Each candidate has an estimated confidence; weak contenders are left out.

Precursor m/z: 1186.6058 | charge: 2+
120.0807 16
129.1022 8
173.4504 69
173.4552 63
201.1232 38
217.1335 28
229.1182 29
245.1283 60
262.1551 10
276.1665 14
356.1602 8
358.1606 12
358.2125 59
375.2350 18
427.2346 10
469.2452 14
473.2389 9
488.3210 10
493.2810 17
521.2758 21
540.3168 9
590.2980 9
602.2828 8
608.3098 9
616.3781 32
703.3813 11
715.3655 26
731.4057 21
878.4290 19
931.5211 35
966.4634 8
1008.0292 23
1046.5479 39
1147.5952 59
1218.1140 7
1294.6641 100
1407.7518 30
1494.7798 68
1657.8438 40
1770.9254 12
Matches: {"DLEPFLYSLFTDSIDQIVTR": 0.99}
Explained intensity: 77%
Source protein: Lipoprotein (SMUL_0860, A0AA86AM38)
Precursor neutral mass: 2371.197 Da
Assignments:
y2+	276.1665
y3+	375.2350
y4+	488.3210
y5+	616.3781
y6+	731.4057
y8+	931.5211
y9+	1046.5479
y10+	1147.5952
y11+	1294.6641
y12+	1407.7518
y13+	1494.7798
y14+	1657.8438
y15+	1770.9254
y17++	1008.0292
b2+	229.1182
b3+	358.1606
b5+	602.2828
b6+	715.3655
b7+	878.4290
y3-NH3+	358.2125
a2+	201.1232
internal-PF-CO	217.1335
internal-PF	245.1283
internal-PFLY	521.2758
internal-PFLYS	608.3098
immonium F	120.0807

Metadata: Species in the dataset: Sulfurospirillum multivorans and Sulfurospirillum cavolei NBRC 109482. Protease for the digest: trypsin. Mass spectrometer Orbitrap Fusion, fragmentation HCD.